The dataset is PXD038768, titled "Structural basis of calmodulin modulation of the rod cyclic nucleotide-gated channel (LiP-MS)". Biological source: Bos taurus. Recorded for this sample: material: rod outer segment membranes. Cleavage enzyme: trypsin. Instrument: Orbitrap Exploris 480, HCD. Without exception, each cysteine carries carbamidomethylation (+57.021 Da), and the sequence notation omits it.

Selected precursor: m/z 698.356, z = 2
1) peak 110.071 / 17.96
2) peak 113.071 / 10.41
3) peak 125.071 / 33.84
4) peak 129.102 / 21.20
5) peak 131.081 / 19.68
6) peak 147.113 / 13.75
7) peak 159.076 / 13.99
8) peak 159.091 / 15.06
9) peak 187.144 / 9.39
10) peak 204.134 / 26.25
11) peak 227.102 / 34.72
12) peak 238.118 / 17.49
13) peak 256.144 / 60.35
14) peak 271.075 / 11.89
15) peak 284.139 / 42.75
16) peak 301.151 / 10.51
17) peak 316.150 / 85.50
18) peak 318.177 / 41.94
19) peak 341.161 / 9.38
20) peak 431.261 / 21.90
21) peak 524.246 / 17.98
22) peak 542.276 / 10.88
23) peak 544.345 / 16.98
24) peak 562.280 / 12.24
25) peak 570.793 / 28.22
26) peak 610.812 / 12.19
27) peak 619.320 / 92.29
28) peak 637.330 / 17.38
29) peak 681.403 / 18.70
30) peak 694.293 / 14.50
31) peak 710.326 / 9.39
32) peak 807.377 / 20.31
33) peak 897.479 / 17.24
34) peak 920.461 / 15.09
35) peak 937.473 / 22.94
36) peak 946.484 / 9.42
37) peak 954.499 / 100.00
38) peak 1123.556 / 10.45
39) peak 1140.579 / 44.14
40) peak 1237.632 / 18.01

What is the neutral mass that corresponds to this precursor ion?
Take the m/z, subtract 1.00728, multiply what remains by 2, and you get 1394.697 Da.

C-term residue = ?
It is lysine (K).

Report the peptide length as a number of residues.
A total of 13 residues.

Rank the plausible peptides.
GTPWGSEHLINGK [99%]

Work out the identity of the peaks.
imm. H at 110.071; y1-H2O at 129.102; a2 at 131.081; y1 at 147.113; b2 at 159.076; imm. W at 159.091; y2 at 204.134; b3-H2O at 238.118; internal PW-CO at 256.144; internal PW at 284.139; y3-NH3 at 301.151; y3 at 318.177; internal PWG at 341.161; y4 at 431.261; y5 at 544.345; y10-NH3++ at 562.280; y10++ at 570.793; y11-NH3++ at 610.812; y11++ at 619.320; y6 at 681.403; internal PWGSEH at 694.293; y8 at 897.479; y9-NH3 at 937.473; y9 at 954.499; y10-NH3 at 1123.556; y10 at 1140.579; y11 at 1237.632

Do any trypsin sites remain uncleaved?
No, none.